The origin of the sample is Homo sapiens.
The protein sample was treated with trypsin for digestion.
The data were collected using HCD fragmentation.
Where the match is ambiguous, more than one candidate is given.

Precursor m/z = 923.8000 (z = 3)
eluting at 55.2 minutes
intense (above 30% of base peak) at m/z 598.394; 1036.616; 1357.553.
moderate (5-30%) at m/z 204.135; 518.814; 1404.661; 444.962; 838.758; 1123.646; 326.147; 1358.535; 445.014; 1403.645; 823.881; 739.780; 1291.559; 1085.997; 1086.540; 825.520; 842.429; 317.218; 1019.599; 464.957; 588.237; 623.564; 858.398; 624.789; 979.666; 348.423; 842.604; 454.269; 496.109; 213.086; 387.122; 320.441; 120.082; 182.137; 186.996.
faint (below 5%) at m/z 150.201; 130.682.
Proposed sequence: MDQADAQFHFVLN[+0.9840]QSPNNIPALLGK - 0.30 or MDQADAQFHFVLNQ[+0.9840]SPNNIPALLGK - 0.20 or MDQADAQ[+0.9840]FHFVLNQSPNNIPALLGK - 0.20 or MDQ[+0.9840]ADAQFHFVLNQSPNNIPALLGK - 0.15
Localization is not certain.
Source protein: RNA polymerase-associated protein CTR9 homolog (CTR9, Q6PD62)
Position in protein: 145-169
Measured neutral mass: 2768.378 Da
Fragment annotation (best match): 120.082 = Imm-F, 204.135 = y2, 317.218 = y3, 326.147 = internal PNN, 518.814 = y10^2+, 598.394 = y6, 825.520 = y8, 1019.599 = y10-NH3, 1036.616 = y10, 1123.646 = y11, 1403.645 = b12